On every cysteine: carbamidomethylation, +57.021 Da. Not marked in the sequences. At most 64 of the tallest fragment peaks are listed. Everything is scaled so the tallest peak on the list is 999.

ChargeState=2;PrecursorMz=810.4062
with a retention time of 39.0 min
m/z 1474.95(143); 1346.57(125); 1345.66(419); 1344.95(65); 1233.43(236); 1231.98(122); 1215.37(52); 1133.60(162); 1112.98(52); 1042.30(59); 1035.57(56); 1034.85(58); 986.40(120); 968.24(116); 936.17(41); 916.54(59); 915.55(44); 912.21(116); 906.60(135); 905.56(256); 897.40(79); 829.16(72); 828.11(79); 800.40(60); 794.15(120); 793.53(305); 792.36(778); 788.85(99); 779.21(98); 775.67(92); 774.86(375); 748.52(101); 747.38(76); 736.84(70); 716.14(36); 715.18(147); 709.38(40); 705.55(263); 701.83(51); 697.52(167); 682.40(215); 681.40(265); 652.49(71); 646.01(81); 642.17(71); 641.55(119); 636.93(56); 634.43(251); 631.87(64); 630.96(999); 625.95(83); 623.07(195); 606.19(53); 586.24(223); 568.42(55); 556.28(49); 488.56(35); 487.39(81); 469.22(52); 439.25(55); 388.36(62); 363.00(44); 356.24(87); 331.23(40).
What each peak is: y3 +LQK (388.36) | y4 +V (487.39) | y5 +M[+15.9949] (634.43) | y6 +A (705.55) | y7 +S (792.36) | y8 +I (905.56) | y11++ +PEE (630.96) | y12++ +T (681.40) | b5 (586.24) | b6 +E (715.18) | b8 +IS (915.55) | b9 +A (986.40) | b10 +M[+15.9949] (1133.60) | b12 +VL (1345.66) | y4-H2O (469.22) | b4-H2O (439.25) | b5-H2O (568.42) | b8-H2O (897.40) | a7 (800.40) | y4 iso1 (488.56) | b6 iso1 (716.14) | y7 iso1 (793.53) | y8 iso1 (906.60) | b12 iso1 (1346.57)
Call: [-17.0265]-QFTPEEISAM[+15.9949]VLQK 99%
PTMs: cyclisation to pyroglutamate on the N-terminus and oxidation on M10 | Molecular formula: C72H114N16O24S | Backbone bonds with an ion: 10 of 13 | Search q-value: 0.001 | Taxon: Trypanosoma brucei

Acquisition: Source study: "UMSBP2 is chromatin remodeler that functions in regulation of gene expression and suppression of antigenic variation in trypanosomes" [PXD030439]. The analysed material came from Trypanosoma brucei. Sample details: material: cell lysate; treatment: affinity pull-down with TbUMSBP2 bait; extract: high-salt eluate, SDS-PAGE gel band, tryptic digest. Proteins were subjected to digestion with trypsin. The spectra come from LTQ Orbitrap, and fragmentation was by CID. Fragment masses are of low resolution, good to about 0.5 m/z.